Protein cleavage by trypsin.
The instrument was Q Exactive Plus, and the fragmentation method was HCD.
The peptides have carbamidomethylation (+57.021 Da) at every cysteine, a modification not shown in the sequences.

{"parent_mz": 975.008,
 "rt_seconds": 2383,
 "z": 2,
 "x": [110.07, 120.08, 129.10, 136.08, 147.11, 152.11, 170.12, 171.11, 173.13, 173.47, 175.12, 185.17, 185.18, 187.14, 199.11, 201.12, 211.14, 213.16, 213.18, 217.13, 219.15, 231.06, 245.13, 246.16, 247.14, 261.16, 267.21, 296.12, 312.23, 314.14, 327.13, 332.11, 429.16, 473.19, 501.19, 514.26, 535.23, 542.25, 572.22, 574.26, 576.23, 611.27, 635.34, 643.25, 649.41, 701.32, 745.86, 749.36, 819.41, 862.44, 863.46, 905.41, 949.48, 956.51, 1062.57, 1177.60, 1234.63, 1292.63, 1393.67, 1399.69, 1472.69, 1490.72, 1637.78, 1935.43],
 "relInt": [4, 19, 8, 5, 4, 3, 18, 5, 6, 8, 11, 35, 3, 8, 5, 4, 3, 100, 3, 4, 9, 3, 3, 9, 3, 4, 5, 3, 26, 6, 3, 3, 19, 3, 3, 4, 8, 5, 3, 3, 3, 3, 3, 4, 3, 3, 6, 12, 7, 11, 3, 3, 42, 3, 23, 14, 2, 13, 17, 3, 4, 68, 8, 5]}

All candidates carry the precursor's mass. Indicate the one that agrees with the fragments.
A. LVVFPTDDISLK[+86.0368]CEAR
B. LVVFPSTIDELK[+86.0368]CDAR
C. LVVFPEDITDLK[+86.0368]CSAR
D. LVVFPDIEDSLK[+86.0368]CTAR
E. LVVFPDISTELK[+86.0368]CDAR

Choose A, LVVFPTDDISLK[+86.0368]CEAR. b and y ions that find a matching peak: 15 for A, 8 for B, 8 for C, 8 for D and 8 for E.

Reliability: very likely
Fragment annotation: 213.16 = b2, 1490.72 = y12, 949.48 = y7, 185.17 = a2, 312.23 = b3, 1062.57 = y8, 120.08 = immonium F, 429.16 = int PTDD, 1393.67 = y11, 1177.60 = y9, 1292.63 = y10, 749.36 = y5, 862.44 = y6, 175.12 = y1, 219.15 = int VF-CO, 246.16 = y2, 535.23 = y4, 1637.78 = y13, 745.86 = y12++, 314.14 = int PTD, 173.13 = int IS-CO, 171.11 = int PT-CO, 199.11 = int PT, 542.25 = int PTDDI, 201.12 = int IS, 217.13 = int FP-CO, 1472.69 = y12-H2O, 245.13 = int FP, 296.12 = int PTD-H2O, 231.06 = int DD, 332.11 = int TDD, 247.14 = int VF